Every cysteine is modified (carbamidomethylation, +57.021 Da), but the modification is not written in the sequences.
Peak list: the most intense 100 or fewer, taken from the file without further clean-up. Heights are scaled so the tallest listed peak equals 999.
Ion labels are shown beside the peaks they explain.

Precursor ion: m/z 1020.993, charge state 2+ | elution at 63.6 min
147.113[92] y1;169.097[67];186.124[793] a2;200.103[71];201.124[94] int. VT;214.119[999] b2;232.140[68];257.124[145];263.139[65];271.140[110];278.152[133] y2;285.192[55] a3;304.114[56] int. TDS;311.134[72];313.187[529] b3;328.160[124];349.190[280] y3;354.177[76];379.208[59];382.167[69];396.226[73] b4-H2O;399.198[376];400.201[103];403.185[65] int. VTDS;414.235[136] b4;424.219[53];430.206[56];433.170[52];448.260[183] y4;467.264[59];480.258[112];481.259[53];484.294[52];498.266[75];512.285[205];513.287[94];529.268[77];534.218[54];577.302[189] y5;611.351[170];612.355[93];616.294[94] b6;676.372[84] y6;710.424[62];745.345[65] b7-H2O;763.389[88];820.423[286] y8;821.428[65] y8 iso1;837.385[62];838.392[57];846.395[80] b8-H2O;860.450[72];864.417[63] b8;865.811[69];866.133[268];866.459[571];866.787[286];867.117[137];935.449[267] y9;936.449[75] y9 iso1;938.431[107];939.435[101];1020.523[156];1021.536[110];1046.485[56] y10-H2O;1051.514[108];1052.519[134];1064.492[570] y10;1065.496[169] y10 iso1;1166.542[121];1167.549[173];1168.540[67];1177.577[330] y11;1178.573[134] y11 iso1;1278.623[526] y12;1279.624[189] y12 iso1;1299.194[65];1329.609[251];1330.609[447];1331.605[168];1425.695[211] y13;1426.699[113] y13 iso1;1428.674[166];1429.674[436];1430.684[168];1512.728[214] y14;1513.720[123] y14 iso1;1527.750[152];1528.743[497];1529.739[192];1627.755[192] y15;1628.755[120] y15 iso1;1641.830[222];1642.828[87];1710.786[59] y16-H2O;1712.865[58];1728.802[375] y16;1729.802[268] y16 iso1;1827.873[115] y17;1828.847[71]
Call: NVVTDSFTIEDGSVEVAMK
Posterior probability: 99%
Share of listed intensity explained: 51%
Cleavages seen: 16 of 18
Termini: one end was not made by the enzyme
Residues the ladder does not order: N1-V2, G12-S13

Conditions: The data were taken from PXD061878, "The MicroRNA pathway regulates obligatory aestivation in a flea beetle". organism=Psylliodes chrysocephalus. Recorded for this sample: material: whole body, adult females (pool of 4). The proteins had been digested by trypsin. MS instrument: Q Exactive | fragmentation: HCD.